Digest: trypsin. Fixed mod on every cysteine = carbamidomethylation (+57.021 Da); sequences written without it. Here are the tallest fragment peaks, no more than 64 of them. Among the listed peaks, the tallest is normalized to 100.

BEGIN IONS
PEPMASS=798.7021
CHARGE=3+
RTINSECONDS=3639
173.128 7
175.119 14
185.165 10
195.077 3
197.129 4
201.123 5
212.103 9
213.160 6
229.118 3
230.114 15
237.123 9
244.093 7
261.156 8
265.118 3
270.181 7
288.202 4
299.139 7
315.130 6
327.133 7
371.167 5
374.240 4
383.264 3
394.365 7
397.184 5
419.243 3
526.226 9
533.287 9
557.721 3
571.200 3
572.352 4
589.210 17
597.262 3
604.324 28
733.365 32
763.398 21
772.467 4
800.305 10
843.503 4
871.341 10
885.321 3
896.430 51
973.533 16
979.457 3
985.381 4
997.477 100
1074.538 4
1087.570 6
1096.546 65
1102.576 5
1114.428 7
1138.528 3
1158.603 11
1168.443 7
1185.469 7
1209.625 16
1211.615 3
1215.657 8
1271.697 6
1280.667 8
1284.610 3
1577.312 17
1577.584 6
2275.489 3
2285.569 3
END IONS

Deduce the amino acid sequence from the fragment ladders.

The precursor at m/z 798.7021, charge 3+, has a neutral mass of 2393.084 Da.

The y-ion series, read from the C-terminus, with a start of 19.018 (water plus a proton):
y1 175.119: +156.101 = R
y2 288.202: +113.083 = L/I
y3 419.243: +131.041 = M
y4 533.287: +114.044 = N
y5 604.324: +71.037 = A
y6 733.365: +129.041 = E
y7 896.430: +163.065 = Y
y8 997.477: +101.047 = T
y9 1096.546: +99.069 = V
y10 1209.625: +113.079 = L/I
y11 1280.667: +71.042 = A
From the end of the y ladder to the whole peptide (MH+): 1113.42 = an unread stretch

Beginning at a proton (1.007), read the b ions from the N-terminus:
b2 230.114: +229.107 = a gap that fits Q + T (order open)
b? 589.210: +359.096 = an unread stretch
b? 800.305: +211.095 = a gap that fits N + P (order open)
b? 871.341: +71.036 = A
b? 985.381: +114.040 = N
b? 1114.428: +129.047 = E
b? 1185.469: +71.041 = A

So far the sequence reads [229.107 Da][359.096 Da][211.095 Da]ANEALVTYEANMLR, with masses in place of the unread parts. Each L may be isoleucine.

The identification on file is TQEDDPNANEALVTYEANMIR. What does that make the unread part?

The gap of 229.107 is TQ, calculated 229.106.
The gap of 359.096 is EDD, calculated 359.096.
The gap of 211.095 is PN, calculated 211.096.
The peptide's calculated mass is 2393.081 Da.

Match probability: 99%
Marked peaks: y8 (997.48) | y9 (1096.55) | y7 (896.43) | y6 (733.37) | y5 (604.32) | b5 (589.21) | y10 (1209.63) | b2 (230.11) | y1 (175.12) | b7 (800.31) | b8 (871.34) | LV-CO internal (185.17) | TY-CO internal (237.12) | y4 (533.29) | b2-H2O (212.10) | PNANE internal (526.23) | y11 (1280.67) | VT-CO internal (173.13) | b10 (1114.43) | NE internal (244.09) | b11-NH3 (1168.44) | b11 (1185.47) | ANE internal (315.13) | LV internal (213.16) | PNAN internal (397.18) | VT internal (201.12) | y2 (288.20) | b9 (985.38) | b5-H2O (571.20) | PNANEA internal (597.26) | y3 (419.24) | TY internal (265.12)